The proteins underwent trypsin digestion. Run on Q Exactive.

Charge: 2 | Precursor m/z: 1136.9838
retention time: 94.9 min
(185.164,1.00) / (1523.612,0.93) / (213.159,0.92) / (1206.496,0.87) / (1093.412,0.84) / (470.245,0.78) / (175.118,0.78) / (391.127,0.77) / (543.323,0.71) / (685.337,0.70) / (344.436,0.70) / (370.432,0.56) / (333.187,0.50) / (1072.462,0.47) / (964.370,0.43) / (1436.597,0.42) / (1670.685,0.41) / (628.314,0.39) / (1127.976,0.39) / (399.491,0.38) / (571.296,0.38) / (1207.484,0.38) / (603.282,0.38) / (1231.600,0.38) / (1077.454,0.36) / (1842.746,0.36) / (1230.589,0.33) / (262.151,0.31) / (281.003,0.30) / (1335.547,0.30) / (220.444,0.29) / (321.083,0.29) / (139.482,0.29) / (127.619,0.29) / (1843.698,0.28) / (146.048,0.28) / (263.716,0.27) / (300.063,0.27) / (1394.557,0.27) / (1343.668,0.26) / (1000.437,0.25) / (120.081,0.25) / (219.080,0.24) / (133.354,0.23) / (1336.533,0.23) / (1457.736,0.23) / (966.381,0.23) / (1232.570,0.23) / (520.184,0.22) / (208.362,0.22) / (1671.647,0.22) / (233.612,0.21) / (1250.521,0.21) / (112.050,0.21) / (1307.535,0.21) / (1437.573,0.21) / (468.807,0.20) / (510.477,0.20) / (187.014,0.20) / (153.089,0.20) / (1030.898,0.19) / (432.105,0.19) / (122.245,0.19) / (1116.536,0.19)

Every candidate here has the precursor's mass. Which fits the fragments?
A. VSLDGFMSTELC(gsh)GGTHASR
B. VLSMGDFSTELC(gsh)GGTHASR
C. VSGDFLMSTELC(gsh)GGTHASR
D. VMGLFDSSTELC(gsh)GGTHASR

Answer: B

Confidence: 0.90
Fragment annotation: 120.081 imm. F | 175.118 y1 | 185.164 a2 | 213.159 b2 | 219.080 int SM | 262.151 y2 | 333.187 y3 | 391.127 int SMGD | 470.245 y4 | 571.296 y5 | 603.282 b6 | 628.314 y6 | 685.337 y7 | 1030.898 y17^2 | 1093.412 y8 | 1127.976 prec-H2O^2 | 1206.496 y9 | 1335.547 y10 | 1436.597 y11 | 1523.612 y12 | 1670.685 y13 | 1842.746 y15